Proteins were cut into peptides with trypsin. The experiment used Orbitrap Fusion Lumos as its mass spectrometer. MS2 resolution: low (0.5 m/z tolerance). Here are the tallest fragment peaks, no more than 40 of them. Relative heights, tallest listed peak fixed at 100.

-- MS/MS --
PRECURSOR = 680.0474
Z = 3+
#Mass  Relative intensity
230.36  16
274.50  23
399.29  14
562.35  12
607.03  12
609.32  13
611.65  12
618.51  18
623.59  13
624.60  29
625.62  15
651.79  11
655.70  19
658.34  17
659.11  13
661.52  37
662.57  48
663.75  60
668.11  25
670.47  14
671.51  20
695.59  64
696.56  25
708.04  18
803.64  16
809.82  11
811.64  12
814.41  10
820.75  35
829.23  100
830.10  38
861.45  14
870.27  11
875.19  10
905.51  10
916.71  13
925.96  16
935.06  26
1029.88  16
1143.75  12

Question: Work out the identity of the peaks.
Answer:
- 624.60: y6
- 695.59: y7 +A
- 618.51: y12(2+)
- 820.75: y15(2+) +YQI
- 870.27: y16(2+) +V
- 399.29: b4
- 803.64: b7 +YQI
- 916.71: b8 +L
- 1029.88: b9 +L
- 1143.75: b10 +N
- 708.04: b13(2+) +SLA
- 811.64: y15-H2O(2+)
- 607.03: b11-H2O(2+)
- 663.75: b12-H2O(2+)
- 662.57: a6
- 625.62: y6 13C
- 696.56: y7 13C

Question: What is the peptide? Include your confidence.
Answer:
1. GIEVYQILLNSLASFVGSK (very high)